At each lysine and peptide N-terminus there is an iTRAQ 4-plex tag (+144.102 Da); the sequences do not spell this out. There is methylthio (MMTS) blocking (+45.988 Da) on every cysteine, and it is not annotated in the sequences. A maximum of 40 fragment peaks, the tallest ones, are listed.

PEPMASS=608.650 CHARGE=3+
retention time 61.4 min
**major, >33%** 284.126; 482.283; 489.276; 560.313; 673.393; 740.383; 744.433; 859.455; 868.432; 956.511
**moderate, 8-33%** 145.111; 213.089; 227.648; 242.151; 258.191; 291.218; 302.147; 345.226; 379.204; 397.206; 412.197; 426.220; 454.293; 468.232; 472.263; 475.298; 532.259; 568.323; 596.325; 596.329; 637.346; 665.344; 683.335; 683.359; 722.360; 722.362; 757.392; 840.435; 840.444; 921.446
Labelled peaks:
y10 956.511
y6 560.313
y8 744.433
b6 740.383
b7 868.432
y5 489.276
y7 673.393
b3 482.283
y9 859.455
a3 454.293
b5-H2O 665.344
b4 596.329
y3-NH3 302.147
int(PDAL) 397.206
tag ion 145.111
b5 683.359
b6-H2O 722.362
b2 345.226
int(LAG) 242.151
a7 840.444
b9-NH3(2+) 532.259
b1 258.191
Possible identities: {"ISHNSGQPDALAGLSGR": 0.99}
PTMs: only the fixed ones; Molecular formula: C73[13C]3H126N25[15N]O26; Monoisotopic mass: 1822.9408 Da; Bond coverage: 12 of 16; Precursor neutral mass: 1822.928 Da; Order not shown by the fragments: G13-R17

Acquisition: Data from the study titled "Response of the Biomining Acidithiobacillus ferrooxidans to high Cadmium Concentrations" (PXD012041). The sample was sourced from Acidithiobacillus ferrooxidans ATCC 53993. Recorded for this sample: strain: ATCC 53993; material: cells; itraq mix: control (114), adapted to 100 mM CdSO4 (115), 60 min shock in 75 mM CdSO4 (116). Cleavage enzyme: trypsin. Run on TripleTOF 5600.